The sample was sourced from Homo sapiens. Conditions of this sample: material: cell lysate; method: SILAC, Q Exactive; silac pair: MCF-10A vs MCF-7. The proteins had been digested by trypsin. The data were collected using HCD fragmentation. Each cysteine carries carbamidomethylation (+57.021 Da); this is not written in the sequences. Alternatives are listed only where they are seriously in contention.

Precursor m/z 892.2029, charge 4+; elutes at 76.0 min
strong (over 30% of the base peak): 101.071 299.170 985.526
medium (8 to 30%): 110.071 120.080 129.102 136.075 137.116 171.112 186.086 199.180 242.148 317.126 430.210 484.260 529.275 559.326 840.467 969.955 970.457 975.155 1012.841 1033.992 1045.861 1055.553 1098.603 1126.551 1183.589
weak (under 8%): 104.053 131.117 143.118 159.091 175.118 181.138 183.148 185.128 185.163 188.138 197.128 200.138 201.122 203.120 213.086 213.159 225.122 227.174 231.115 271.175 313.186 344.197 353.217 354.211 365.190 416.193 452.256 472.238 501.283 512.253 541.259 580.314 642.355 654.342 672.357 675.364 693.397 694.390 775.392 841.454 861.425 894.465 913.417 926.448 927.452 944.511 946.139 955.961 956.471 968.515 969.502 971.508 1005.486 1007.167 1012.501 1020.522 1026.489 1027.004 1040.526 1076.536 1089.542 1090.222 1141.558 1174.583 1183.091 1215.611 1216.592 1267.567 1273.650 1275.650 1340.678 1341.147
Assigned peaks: y1 +R at 175.118, y5 at 559.326, y7 +TD at 775.392, y9 +PL at 985.526, y10 +L at 1098.603, y12++ +NH at 675.364, y15++ +WAD at 861.425, y18++ +SEE at 1033.992, y20++ +GK at 1126.551, y21++ +L at 1183.091, y24++ +DTV at 1340.678, y26+++ +GV at 946.139, y27+++ +S at 975.155, y28+++ +L at 1012.841, y29+++ +V at 1045.861, y30+++ +M at 1089.542, b2 +LG at 171.112, b3 +Q at 299.170, b4 +M at 430.210, b5 +V at 529.275, b6 +L at 642.355, y9-NH3 at 968.515, y9-H2O++ at 484.260, y21-NH3++ at 1174.583, b5-NH3 at 512.253, b12-NH3 at 1183.589, a2 at 143.118, a3 at 271.175, a5 at 501.283, int(LA) at 185.128, int(VL-CO) at 185.163, int(GQ) at 186.086, int(LS) at 201.122, int(MV-CO) at 203.120, int(VL) at 213.159, int(MV) at 231.115, int(GQM) at 317.126, int(MVL) at 344.197, int(NHL) at 365.190, int(GQMV) at 416.193, imm Q at 101.071, imm M at 104.053, imm H at 110.071, imm W at 159.091
Suggested sequence: LGQMVLSGVDTVLGKSEEWADNHLPLTDAELAR isolated at M+1
Assignment confidence: 0.90
Chemical formula: C155H250N42O52S; Monoisotopic mass: 3563.7930 Da; Backbone bonds with an ion: 17 of 32; Observed mass: 3564.782 Da (M+1 peak)